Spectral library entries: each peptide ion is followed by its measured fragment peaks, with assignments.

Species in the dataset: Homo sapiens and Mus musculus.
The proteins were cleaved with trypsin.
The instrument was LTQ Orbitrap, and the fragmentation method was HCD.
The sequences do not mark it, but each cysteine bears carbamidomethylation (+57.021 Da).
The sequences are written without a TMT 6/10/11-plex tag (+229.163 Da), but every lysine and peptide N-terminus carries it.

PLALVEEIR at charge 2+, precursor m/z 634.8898
110.071[23],
112.087[4] immonium R-NH3,
115.086[4],
120.081[22],
136.075[7],
156.113[4],
157.097[6],
158.092[14] y1-NH3,
159.091[9],
169.097[4],
173.149[4],
175.119[67] y1,
176.159[5],
178.346[22],
178.353[14],
183.149[4],
186.153[4],
188.159[10],
190.097[4],
197.128[5],
201.123[4],
213.087[4],
215.139[4],
229.118[5],
230.170[100] intact tag,
248.180[11],
259.092[5],
271.176[10] y2-NH3,
282.181[6],
288.203[60] y2,
305.160[9],
315.259[4],
331.218[4],
343.254[9],
358.228[4],
359.212[8],
365.238[7],
372.216[4],
376.275[27],
393.233[12],
395.265[4],
411.257[4],
412.313[7] a2,
416.234[9],
417.245[13] y3,
431.235[9],
440.279[4],
440.308[15] b2,
456.338[9],
460.260[4],
471.312[6],
473.328[7],
475.286[6],
483.350[4] a3,
488.255[10],
489.359[5],
501.323[8],
506.317[7],
511.345[32] b3,
512.643[4],
512.976[5],
529.318[16],
542.350[5],
555.406[9],
563.331[4],
578.352[5],
607.365[10],
622.338[5],
624.428[42] b4,
645.355[6] y5,
671.391[5],
684.448[14],
695.502[4] a5,
706.433[13],
723.340[4],
723.497[27] b5,
726.404[7],
740.367[11],
758.439[8] y6,
763.444[7],
777.470[21],
785.434[10],
829.476[16] y7,
838.444[4],
848.507[23],
852.539[34] b6,
876.528[13],
910.473[5],
926.511[4],
942.560[10] y8,
947.574[6],
953.585[5] a7,
981.582[29] b7,
1039.609[37],
1093.623[10],
1096.628[5],
1110.646[57],
1111.645[79],
1113.648[26],
1114.648[29]
How sure: 99%

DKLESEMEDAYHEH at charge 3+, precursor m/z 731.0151
110.071[83] immonium H,
136.075[22] immonium Y,
141.102[3],
147.687[2],
147.695[3],
147.703[2],
156.077[43] y1,
158.092[2],
159.092[2],
166.061[3],
169.097[7],
173.149[2],
175.119[7],
176.082[2],
178.346[5],
178.352[4],
186.153[2],
188.159[3],
194.092[2],
199.071[2] internal-ES-H2O,
199.107[2],
201.087[2],
212.103[2],
217.081[2] internal-ES,
221.103[10],
227.102[4],
230.170[31] intact tag,
239.113[7],
240.134[7],
245.076[2] internal-ED,
248.180[5],
249.098[23],
250.082[2],
261.090[2] internal-EM,
267.108[30] y2-H2O,
273.134[2] internal-YH-CO,
273.212[4],
285.119[9] y2,
295.104[2],
301.129[5] internal-YH,
330.269[2],
337.733[2],
345.197[10] b1,
351.730[3] b2^2,
355.168[2],
369.176[4],
372.167[3] internal-AYH,
376.117[2] internal-MED,
376.275[9],
386.156[3] y6^2,
394.275[6],
408.273[3] b3^2,
422.177[5] y3,
430.171[2] internal-YHE,
458.796[5],
468.253[2],
472.794[12] b4^2,
473.327[13],
499.307[2],
502.312[4],
507.304[2] b5-H2O^2,
516.309[4] b5^2,
566.833[13],
571.825[3] b6-H2O^2,
580.329[2],
580.830[31] b6^2,
631.395[3],
632.353[4],
636.390[2],
637.393[2],
646.350[12] b7^2,
696.873[5],
702.454[3] b2,
710.871[14] b8^2,
759.379[8] b9-H2O^2,
767.883[4],
768.384[100] b9^2,
787.543[2] a3,
788.404[2],
789.905[3],
794.897[2] b10-H2O^2,
803.903[21] b10^2,
815.537[3] b3,
862.485[4],
863.487[7],
871.437[2],
944.579[5] b4,
1006.534[2],
1031.610[3] b5,
1132.657[3] a6,
1160.652[6] b6,
1191.571[5],
1262.611[2],
1291.694[2] b7,
1377.633[5],
1378.635[6],
1380.642[5],
1381.641[6],
1535.757[12] b9,
1606.792[4] b10
How sure: 99%

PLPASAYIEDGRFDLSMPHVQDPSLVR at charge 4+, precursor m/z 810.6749
110.071[11] immonium H,
120.081[5] immonium F,
136.075[13] immonium Y,
141.102[2] internal-PA-CO,
158.092[3] y1-NH3,
166.061[5],
167.081[3] internal-PS-H2O,
169.097[4] internal-PA,
170.081[3],
175.119[19] y1,
176.159[2],
178.346[12],
178.353[4],
183.149[2],
185.092[4] internal-PS,
186.153[2],
188.159[3],
198.076[4],
201.123[3] internal-LS,
207.124[12] internal-PH-CO,
209.139[4] internal-HV-CO,
230.170[34] intact tag,
235.119[20] internal-PH,
237.134[3] internal-HV,
238.118[3] internal-PAS-H2O,
244.092[2] internal-QD,
248.180[3],
256.129[2] internal-PAS,
257.160[4] y2-NH3,
272.171[3],
280.165[4] internal-PSL-H2O,
298.176[6] internal-PSL,
327.223[2] b1,
334.187[3] internal-PHV,
369.250[2],
374.731[2],
376.276[10],
397.244[2] internal-PSLV,
412.312[12] a2,
440.307[24] b2,
441.162[2],
476.225[3] internal-DGRF,
480.220[2] internal-HVQD,
525.787[2] y9^2,
526.289[3],
553.345[5] y5-H2O,
554.328[5] y5-NH3,
571.355[100] y5,
574.815[2],
577.272[4] internal-PHVQD,
608.396[5] b4,
658.330[2],
676.339[2],
677.417[4] b5-H2O,
686.382[3] y6,
695.428[7] b5,
738.469[3] a6,
750.907[2],
766.465[14] b6,
779.386[5],
797.414[2],
807.380[4],
814.440[12] y7,
832.952[2],
833.379[2],
845.465[2],
881.452[12] b14^2,
881.953[19] b14^2 iso1,
902.399[2],
905.422[2],
913.509[13] y8,
929.527[9] b7,
937.995[4] b15^2,
938.495[5] b15^2 iso1,
967.004[2],
967.511[4],
968.013[9],
972.505[5] b16-H2O^2,
973.006[13] b16-NH3^2,
981.510[12] b16^2,
982.011[23] b16^2 iso1,
1024.531[2],
1030.597[3],
1033.032[10],
1033.534[18] y9-NH3,
1038.526[3] b17-NH3^2,
1042.613[2] b8,
1043.615[2] b8 iso1,
1047.029[6] b17^2,
1047.531[17],
1050.566[4] y9,
1051.570[4] y9 iso1,
1147.619[5] y10,
1171.655[2] b9,
1181.535[2],
1286.678[6] b10,
1296.562[3],
1323.599[3],
1625.759[3],
1626.758[4]
How sure: 99%

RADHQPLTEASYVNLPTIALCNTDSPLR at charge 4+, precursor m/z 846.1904
110.071[35] immonium H,
120.081[18],
133.043[9] immonium C(cam),
136.076[52] immonium Y,
158.092[11] y1-NH3,
171.112[15],
175.119[78] y1,
178.345[41],
178.352[66],
181.097[21],
183.149[35],
185.092[10],
199.107[25],
200.139[13],
211.144[20],
214.118[10],
223.107[12],
230.170[100] intact tag,
231.097[13],
235.144[12],
248.180[27],
251.102[13],
263.139[10],
263.152[19],
285.663[34],
288.202[11] y2,
294.181[34] internal-PLT-H2O,
301.207[8],
302.134[9] internal-TEA,
304.129[8],
312.191[25] internal-PLT,
314.698[8],
327.182[12],
329.238[10],
341.179[93],
343.254[11],
344.212[8],
368.228[10] y3-NH3,
376.275[39],
383.228[18] internal-PTIA,
385.255[11] y3,
389.706[16],
416.233[85],
419.230[19] b5^2,
432.230[9],
432.250[11],
446.247[16],
454.276[9] y4-H2O,
459.239[10] b6-NH3^2,
472.287[48] y4,
477.323[8],
487.765[16],
489.359[9],
507.276[18],
524.297[12] b7^2,
525.297[21],
552.286[10],
553.292[85],
570.318[14],
570.844[19],
572.333[28] b3,
574.820[10] b8^2,
611.360[20],
628.387[37],
631.293[10],
631.322[13],
639.342[24] b9^2,
653.355[25],
661.350[18],
674.861[20] b10^2,
681.349[86],
685.370[14],
709.371[48] b11-H2O^2,
718.375[28] b11^2,
786.416[9],
790.902[19] b12-H2O^2,
799.908[16] b12^2,
802.403[10] y7,
807.422[17],
807.923[19],
814.470[43],
825.040[18],
837.450[20] b5,
849.441[14] b13^2,
906.463[22] b14^2,
921.913[9],
943.522[8],
962.432[22] y8,
971.018[11],
1013.534[8],
1075.515[16] y9,
1131.587[8],
1146.552[24] y10,
1158.495[11],
1214.590[9],
1285.625[13],
1439.721[8] y13-H2O,
1457.733[26] y13,
1596.806[11],
1597.811[12]
How sure: 99%